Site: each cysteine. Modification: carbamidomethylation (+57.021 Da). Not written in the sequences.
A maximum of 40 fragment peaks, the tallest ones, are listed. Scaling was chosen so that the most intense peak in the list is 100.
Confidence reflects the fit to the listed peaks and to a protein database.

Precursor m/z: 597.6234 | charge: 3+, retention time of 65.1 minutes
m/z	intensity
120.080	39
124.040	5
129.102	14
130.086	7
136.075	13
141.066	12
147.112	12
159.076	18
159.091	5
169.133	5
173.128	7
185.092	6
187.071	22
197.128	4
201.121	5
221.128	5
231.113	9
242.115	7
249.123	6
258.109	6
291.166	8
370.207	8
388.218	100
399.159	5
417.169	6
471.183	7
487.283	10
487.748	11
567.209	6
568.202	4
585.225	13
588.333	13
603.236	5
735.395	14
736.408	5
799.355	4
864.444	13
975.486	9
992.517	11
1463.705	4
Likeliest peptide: GETGGNSPVQEFTVPGSK (prob. 99%)
Calculated monoisotopic mass: 1789.8483 Da
Share of listed intensity explained: 80%
Bond coverage: 10 of 17
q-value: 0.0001
From protein: Fibronectin (FN1, P02751)
Organism: Homo sapiens
Order not shown by the fragments: G1-E2, T3-S7, P8-V9, G16-S17
Peaks accounted for:
imm(F)	120.080
y1-H2O+	129.102
y1-NH3+	130.086
y1+	147.112
a2+	159.076
int. PV-CO	169.133
int. TV-CO	173.128
int. SP	185.092
b2+	187.071
int. PV	197.128
int. TV	201.121
int. FT-CO	221.128
int. FT-H2O	231.113
int. FT	249.123
int. QE	258.109
y3+	291.166
y4-H2O+	370.207
y4+	388.218
y5+	487.283
y9-H2O++	487.748
b7-H2O+	585.225
y6+	588.333
b7+	603.236
y7+	735.395
b9+	799.355
y8+	864.444
y9-NH3+	975.486

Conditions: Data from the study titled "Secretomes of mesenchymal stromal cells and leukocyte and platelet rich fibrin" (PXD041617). Taxon: Homo sapiens. Sample details: material: L-PRF conditioned medium; extract: conditioned medium, 3 kDa ultrafiltration. Digestion was done with trypsin. Data were collected with HCD fragmentation on LTQ Orbitrap Elite.